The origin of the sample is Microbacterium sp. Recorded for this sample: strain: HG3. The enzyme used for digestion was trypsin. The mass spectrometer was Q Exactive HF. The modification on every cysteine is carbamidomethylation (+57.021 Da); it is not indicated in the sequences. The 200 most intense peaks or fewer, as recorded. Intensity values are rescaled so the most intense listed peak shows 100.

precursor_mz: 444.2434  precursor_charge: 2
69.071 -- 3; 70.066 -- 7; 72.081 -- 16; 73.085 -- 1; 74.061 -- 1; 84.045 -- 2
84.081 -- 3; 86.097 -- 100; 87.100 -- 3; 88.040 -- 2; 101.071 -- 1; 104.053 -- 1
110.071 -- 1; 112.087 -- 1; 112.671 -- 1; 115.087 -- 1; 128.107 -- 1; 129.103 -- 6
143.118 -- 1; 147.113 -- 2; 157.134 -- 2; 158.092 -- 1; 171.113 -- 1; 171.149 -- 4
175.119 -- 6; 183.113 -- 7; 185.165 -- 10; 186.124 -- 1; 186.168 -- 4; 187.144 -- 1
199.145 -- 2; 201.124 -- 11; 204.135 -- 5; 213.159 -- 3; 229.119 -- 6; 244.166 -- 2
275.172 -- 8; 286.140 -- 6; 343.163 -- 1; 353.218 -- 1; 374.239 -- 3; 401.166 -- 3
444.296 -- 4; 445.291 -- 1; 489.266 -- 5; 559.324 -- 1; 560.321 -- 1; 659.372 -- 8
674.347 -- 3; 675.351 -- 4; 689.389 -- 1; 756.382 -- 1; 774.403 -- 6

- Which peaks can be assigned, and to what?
  86.097 immonium L/I, 72.081 immonium V, 201.124 a2, 659.372 y7, 275.172 y3, 774.403 y8, 229.119 b2, 286.140 b3, 129.103 y1-H2O, 204.135 y2, 489.266 y5, 374.239 y4, 87.100 immonium L/I 13C, 84.081 immonium K-NH3, 401.166 int. DGID, 147.113 y1, 88.040 immonium D, 143.118 int. GI-CO, 73.085 immonium V 13C, 171.113 int. GI, 186.124 y2-H2O, 343.163 int. DVAG

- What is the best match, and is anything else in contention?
  IDGIDVAGK (confident)

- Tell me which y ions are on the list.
  y1, y2, y3, y4, y5, y7 and y8.

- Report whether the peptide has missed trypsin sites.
  It has none.

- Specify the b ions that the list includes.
  b2 and b3.

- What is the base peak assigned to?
  At m/z 86.097: immonium L/I, corresponding to the immonium ion of leucine or isoleucine.